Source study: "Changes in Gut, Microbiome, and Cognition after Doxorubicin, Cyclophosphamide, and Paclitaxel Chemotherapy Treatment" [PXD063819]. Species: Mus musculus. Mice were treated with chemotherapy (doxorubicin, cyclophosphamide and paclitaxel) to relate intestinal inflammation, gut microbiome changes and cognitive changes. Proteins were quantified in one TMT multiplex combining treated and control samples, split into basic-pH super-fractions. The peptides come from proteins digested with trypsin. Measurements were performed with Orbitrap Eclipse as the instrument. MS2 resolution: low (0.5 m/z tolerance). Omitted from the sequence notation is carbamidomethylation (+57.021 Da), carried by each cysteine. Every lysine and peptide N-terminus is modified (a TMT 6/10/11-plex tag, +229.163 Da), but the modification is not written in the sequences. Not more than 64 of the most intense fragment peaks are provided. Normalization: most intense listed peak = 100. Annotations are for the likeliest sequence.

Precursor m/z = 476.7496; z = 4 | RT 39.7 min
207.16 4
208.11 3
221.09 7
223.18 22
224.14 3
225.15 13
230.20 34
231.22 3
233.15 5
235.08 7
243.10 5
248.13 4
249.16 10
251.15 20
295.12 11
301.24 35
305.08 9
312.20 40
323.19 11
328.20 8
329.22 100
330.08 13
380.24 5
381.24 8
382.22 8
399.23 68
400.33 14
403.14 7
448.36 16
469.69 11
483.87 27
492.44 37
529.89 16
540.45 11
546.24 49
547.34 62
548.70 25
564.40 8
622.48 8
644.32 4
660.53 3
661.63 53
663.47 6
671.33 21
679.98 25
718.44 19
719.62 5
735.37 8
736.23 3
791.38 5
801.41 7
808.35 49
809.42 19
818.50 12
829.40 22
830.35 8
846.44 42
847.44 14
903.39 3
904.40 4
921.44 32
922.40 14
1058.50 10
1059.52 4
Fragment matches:
  295.12 y2-NH3
  301.24 a1
  312.20 y2
  329.22 b1
  381.24 y3-H2O
  399.23 y3
  400.33 y3 isotope
  448.36 a2
  492.44 b7++
  529.89 y8++
  546.24 y4
  547.34 b3
  548.70 b8++
  679.98 b10++
  718.44 b5
  719.62 b5 isotope
  791.38 y6-NH3
  808.35 y6
  809.42 y6 isotope
  818.50 a6
  829.40 b6-NH3
  830.35 b6-NH3 isotope
  846.44 b6
  847.44 b6 isotope
  904.40 y7-NH3
  921.44 y7
  922.40 y7 isotope
  1058.50 y8
  1059.52 y8 isotope
Sequence: VFANGQHLFDFSHR (confident)
Mods: only the fixed ones
Molecular formula: C85[13C]4H127N24[15N]O22
Calculated monoisotopic mass: 1902.9692 Da
Source protein: Galectin-4 (Lgals4, Q8K419)
Species: Mus musculus
Residues whose order the peaks leave open: F2-A3, N4-G5, F9-D10, H13-R14